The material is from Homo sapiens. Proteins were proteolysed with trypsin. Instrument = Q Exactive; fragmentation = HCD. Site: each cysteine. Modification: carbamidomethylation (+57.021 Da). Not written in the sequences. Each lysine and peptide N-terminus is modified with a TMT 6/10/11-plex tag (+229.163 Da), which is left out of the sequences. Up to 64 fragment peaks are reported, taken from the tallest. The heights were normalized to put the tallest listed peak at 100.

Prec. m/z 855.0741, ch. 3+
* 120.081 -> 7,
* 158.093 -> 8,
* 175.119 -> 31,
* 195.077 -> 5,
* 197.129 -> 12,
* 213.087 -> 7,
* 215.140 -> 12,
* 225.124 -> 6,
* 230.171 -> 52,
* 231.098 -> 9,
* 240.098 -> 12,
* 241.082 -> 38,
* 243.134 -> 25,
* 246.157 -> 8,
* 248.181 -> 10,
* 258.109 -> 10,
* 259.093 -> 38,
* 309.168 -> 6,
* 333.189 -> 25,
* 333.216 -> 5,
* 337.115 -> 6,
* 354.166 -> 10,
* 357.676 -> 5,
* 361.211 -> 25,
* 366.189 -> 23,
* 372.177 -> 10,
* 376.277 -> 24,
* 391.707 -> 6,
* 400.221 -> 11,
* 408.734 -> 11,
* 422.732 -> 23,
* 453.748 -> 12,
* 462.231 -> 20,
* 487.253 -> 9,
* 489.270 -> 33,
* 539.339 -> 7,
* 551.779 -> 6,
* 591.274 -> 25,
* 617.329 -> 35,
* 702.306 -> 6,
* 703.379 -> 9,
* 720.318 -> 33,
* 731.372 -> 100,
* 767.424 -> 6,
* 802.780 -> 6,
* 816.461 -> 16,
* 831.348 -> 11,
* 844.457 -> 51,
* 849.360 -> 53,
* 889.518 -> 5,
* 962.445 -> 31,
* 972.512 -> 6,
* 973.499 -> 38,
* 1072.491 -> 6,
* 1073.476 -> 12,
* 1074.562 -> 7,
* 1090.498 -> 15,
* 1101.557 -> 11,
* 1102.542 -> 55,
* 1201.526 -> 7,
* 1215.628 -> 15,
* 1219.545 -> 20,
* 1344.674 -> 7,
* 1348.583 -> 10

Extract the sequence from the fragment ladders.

Neutral precursor mass: 2562.200 Da, from m/z 855.0741 at charge 3+.

y series from the C-terminal end, starting value H2O + H+ (19.018):
y1 175.119: +156.101 = R
y2 246.157: +71.038 = A
y3 333.189: +87.032 = S
y4 462.231: +129.042 = E
y5 591.274: +129.043 = E
y6 720.318: +129.044 = E
y7 849.360: +129.042 = E
y8 962.445: +113.085 = L/I
y9 1090.498: +128.053 = Q
y10 1219.545: +129.047 = E
y11 1348.583: +129.038 = E
Interval from the last y ion to the full peptide (MH+): 1214.62 = an unresolved gap

b series, N-terminal residue first, counted from a proton (1.007):
b1 361.211: +360.204 = M with the terminal +229.16
b2 489.270: +128.059 = Q
b3 617.329: +128.059 = Q
b4 731.372: +114.043 = N
b5 844.457: +113.085 = L/I
b6 973.499: +129.042 = perhaps E
b7 1102.542: +129.043 = E
b8 1215.628: +113.086 = L/I
b9 1344.674: +129.046 = E

What the steps support is MQQNL[129.042]ELEEQLEEEESAR; they leave the rest open. Any L could be I.

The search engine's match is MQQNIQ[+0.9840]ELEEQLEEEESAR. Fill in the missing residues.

Gap 129.042 -> Q[+0.9840] (129.043)
Calculated mass 2562.196 Da; observed 2562.200 Da.

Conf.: 99%
Peak assignments:
175.119,y1
246.157,y2
333.189,y3
462.231,y4
591.274,y5
720.318,y6
849.360,y7
962.445,y8
1090.498,y9
1219.545,y10
1348.583,y11
361.211,b1
489.270,b2
617.329,b3
731.372,b4
844.457,b5
973.499,b6
1102.542,b7
1215.628,b8
1344.674,b9
158.093,y1-NH3
702.306,y6-H2O
831.348,y7-H2O
1072.491,y9-H2O
1073.476,y9-NH3
1201.526,y10-H2O
333.216,a1
703.379,a4
816.461,a5
215.140,internal-IQ[+0.9840]-CO
231.098,internal-Q[+0.9840]E-CO
240.098,internal-EQ-H2O
241.082,internal-Q[+0.9840]E-H2O
243.134,internal-IQ[+0.9840]
258.109,internal-EQ
259.093,internal-Q[+0.9840]E
354.166,internal-IQ[+0.9840]E-H2O
372.177,internal-IQ[+0.9840]E
230.171,whole tag